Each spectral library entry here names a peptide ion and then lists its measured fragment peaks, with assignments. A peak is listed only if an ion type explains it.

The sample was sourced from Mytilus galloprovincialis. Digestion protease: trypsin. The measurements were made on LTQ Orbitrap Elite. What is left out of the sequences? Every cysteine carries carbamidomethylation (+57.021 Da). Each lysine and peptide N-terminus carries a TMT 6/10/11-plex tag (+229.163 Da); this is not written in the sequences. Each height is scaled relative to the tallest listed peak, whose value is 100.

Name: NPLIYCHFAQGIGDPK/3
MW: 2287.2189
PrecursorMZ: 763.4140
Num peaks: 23
110.071 65 imm H
120.081 10 imm F
133.043 10 imm C(cam)
136.076 21 imm Y
230.170 56 tag ion
316.219 2 a1+
344.213 14 b1+
376.276 10 y1+
441.266 4 b2+
473.329 100 y2+
526.355 5 a3+
554.350 31 b3+
639.439 4 a4+
645.377 8 y4+
667.434 59 b4+
815.482 8 y6+
830.498 41 b5+
926.522 6 y7-NH3+
943.541 2 y7+
962.534 15 a6+
990.528 44 b6+
1014.580 6 y8+
1127.588 2 b7+
P(correct): 99%

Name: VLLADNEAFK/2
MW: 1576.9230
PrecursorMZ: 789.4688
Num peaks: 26
120.081 3 imm F
230.170 100 tag ion
301.244 40 a1+
329.238 69 b1+
359.247 4 y1-NH3+
376.275 25 y1+
414.329 6 a2+
442.322 57 b2+
523.345 24 y2+
527.411 7 a3+
555.408 37 b3+
594.380 18 y3+
626.443 11 b4+
723.426 5 y4+
741.469 36 b5+
837.466 22 y5+
855.514 11 b6+
952.489 19 y6+
956.558 15 a7+
984.556 30 b7+
1023.527 40 y7+
1027.596 6 a8+
1055.593 16 b8+
1136.612 31 y8+
1202.658 7 b9+
1249.698 19 y9+
P(correct): 99%

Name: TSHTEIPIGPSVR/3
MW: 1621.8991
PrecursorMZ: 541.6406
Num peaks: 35
102.055 3 imm E
110.071 26 imm H
158.092 2 y1-NH3+
175.119 11 y1+
224.103 2 internal GPS-H2O
230.170 34 tag ion
242.114 4 internal GPS
257.161 4 y2-NH3+
268.165 4 internal PIG
319.677 2 b4-H2O++
331.217 8 b1+
344.193 2 y3-NH3+
390.255 2 a2+
400.241 2 b2-H2O+
418.250 23 b2+
441.245 6 y4-NH3+
458.274 6 y4+
498.266 15 b7++
515.293 39 y5+
527.314 9 a3+
537.297 2 b3-H2O+
555.308 29 b3+
611.353 4 y6-NH3+
628.378 29 y6+
638.347 4 b4-H2O+
656.356 11 b4+
707.415 4 y7-H2O+
708.402 9 y7-NH3+
725.430 100 y7+
757.402 11 a5+
767.385 3 b5-H2O+
785.396 18 b5+
838.517 10 y8+
898.480 2 b6+
967.549 3 y9+
P(correct): 99%